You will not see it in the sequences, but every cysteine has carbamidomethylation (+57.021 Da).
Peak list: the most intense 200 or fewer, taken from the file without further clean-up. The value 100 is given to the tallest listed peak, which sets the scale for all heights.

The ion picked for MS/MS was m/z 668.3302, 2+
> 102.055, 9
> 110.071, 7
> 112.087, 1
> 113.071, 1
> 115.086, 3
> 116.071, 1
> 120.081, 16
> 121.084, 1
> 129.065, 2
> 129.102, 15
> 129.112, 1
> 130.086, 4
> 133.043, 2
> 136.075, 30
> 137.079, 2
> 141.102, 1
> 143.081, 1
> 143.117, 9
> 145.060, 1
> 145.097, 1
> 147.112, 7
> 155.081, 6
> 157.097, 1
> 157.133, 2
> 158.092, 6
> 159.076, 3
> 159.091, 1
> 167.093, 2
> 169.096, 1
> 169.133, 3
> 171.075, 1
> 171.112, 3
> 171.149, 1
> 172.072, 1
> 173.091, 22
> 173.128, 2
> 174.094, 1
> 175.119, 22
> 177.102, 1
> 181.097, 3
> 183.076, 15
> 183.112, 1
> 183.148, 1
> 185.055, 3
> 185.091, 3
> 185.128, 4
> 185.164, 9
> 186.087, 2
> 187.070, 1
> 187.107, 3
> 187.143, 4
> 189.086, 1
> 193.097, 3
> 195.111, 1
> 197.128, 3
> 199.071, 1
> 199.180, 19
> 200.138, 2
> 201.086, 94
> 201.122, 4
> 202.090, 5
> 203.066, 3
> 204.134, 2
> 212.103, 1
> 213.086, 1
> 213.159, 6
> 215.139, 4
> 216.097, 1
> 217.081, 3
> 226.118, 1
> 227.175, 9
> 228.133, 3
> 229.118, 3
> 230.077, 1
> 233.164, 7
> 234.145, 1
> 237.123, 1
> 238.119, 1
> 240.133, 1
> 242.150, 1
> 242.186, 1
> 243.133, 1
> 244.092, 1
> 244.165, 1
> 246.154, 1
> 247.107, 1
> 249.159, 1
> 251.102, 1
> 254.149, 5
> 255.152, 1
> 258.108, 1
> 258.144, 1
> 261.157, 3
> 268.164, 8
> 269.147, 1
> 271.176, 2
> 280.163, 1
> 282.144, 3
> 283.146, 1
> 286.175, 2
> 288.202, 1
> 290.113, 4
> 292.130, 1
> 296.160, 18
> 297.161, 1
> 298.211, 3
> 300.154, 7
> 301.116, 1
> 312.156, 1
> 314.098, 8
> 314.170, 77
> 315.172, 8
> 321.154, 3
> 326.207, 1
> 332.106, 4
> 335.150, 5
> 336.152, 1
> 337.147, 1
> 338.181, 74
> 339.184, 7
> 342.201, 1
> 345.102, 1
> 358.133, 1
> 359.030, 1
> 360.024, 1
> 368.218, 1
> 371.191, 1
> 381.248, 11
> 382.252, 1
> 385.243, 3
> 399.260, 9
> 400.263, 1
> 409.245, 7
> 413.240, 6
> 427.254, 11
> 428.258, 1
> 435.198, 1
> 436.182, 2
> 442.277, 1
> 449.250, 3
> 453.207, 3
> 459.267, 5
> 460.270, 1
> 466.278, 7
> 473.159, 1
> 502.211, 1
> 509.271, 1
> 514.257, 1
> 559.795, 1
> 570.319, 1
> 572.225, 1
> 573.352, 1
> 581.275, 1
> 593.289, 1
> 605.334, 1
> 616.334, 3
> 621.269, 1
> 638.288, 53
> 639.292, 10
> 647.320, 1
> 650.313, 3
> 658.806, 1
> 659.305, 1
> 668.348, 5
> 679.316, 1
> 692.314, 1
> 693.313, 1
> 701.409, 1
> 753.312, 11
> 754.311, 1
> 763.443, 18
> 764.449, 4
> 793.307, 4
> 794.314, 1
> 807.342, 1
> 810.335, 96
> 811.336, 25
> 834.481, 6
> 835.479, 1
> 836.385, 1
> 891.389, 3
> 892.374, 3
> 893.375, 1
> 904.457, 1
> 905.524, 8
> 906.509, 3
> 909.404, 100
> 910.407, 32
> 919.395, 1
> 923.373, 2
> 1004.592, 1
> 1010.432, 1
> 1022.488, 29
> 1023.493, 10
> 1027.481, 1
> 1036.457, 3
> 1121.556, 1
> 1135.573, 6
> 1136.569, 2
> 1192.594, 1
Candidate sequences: {"EALIVGDGQDYR": "secure, 99%"}
Mods: none
Formula: C57H90N16O21
Mass error: -0.6 ppm
Protein match: Uncharacterized protein (PHATRDRAFT_48315, B7G6Q2)
Matched peaks:
102.055  a1+
112.087  immonium R-NH3
129.102  VG-CO internal
129.112  immonium R
136.075  immonium Y
137.079  immonium Y 13C
157.097  VG internal
157.133  AL-CO internal
158.092  y1-NH3+
173.091  a2+
174.094  a2+ 13C
175.119  y1+
183.076  b2-H2O+
185.128  AL internal
185.164  IV-CO internal
186.087  GQ internal
199.180  LI-CO internal
201.086  b2+
202.090  b2+ 13C
213.159  IV internal
216.097  QD-CO internal
227.175  LI internal
230.077  GDG internal
244.092  QD internal
286.175  a3+
296.160  b3-H2O+
297.161  b3-H2O+ 13C
298.211  ALI internal
301.116  DGQ internal
314.170  b3+
315.172  b3+ 13C
321.154  y2-NH3+
338.181  y2+
339.184  y2+ 13C
358.133  GDGQ internal
399.260  a4+
400.263  a4+ 13C
409.245  b4-H2O+
427.254  b4+
428.258  b4+ 13C
435.198  y3-H2O+
436.182  y3-NH3+
453.207  y3+
638.288  y5+
639.292  y5+ 13C
753.312  y6+
754.311  y6+ 13C
793.307  y7-NH3+
794.314  y7-NH3+ 13C
810.335  y7+
811.336  y7+ 13C
891.389  y8-H2O+
892.374  y8-NH3+
893.375  y8-NH3+ 13C
909.404  y8+
910.407  y8+ 13C
1022.488  y9+
1023.493  y9+ 13C
1135.573  y10+
1136.569  y10+ 13C
Looks chimeric with: DSEVAAPSLPPPR/2 at m/z 668.35, with b2+ 203.066, b3+ 332.106, y4+ 466.278, b5+ 502.211, y7+ 763.443, y8+ 834.481, y9+ 905.524, y10+ 1004.592

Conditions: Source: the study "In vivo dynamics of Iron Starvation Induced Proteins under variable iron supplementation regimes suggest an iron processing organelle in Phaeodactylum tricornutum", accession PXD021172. Sample source (organism): Phaeodactylum tricornutum. Recorded for this sample: material: cells. Digested with trypsin. The instrument was Q Exactive Plus.